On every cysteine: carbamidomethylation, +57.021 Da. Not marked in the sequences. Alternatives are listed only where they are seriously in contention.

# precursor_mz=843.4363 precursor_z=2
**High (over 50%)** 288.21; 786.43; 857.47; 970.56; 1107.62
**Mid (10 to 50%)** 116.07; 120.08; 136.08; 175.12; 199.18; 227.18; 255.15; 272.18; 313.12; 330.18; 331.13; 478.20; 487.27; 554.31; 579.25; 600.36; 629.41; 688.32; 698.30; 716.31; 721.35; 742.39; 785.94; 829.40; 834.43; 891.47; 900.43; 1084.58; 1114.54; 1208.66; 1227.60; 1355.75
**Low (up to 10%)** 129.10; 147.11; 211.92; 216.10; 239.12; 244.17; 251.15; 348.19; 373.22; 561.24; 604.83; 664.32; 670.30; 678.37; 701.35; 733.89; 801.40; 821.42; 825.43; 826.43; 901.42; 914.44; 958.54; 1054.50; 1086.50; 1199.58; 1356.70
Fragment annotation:
- immonium F, 120.08
- y1, 175.12
- int. SQ, 216.10
- int. TH, 239.12
- int. HL, 251.15
- y2-NH3, 255.15
- y2, 272.18
- b3-H2O, 313.12
- b3, 331.13
- y3, 373.22
- b4, 478.20
- y4, 487.27
- y9^2, 554.31
- b5-H2O, 561.24
- b5, 579.25
- y5, 600.36
- y10^2, 604.83
- y11^2, 678.37
- b6-H2O, 698.30
- b6, 716.31
- y12-NH3^2, 733.89
- y12^2, 742.39
- y6, 786.43
- a7, 801.40
- b7, 829.40
- p-H2O^2, 834.43
- y7, 857.47
- b8, 900.43
- y8, 970.56
- b9, 1086.50
- y9, 1107.62
- b10, 1199.58
- y10, 1208.66
- y11, 1355.75
Peptide: DSQFTHLAWINTPR
How sure: 99%
Molecular formula: C76H112N22O22; Calculated monoisotopic mass: 1684.8322 Da; Explained intensity: 65%; Peptide ends: one end was not made by the enzyme

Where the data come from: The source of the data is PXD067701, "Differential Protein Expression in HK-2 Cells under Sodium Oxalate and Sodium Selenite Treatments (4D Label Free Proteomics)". This sample is of Homo sapiens origin. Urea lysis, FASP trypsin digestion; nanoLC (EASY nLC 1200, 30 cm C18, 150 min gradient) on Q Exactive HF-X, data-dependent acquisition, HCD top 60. Sample conditions: strain: HK-2; material: cells. Proteolysis was carried out with trypsin. Ions fragmented via HCD.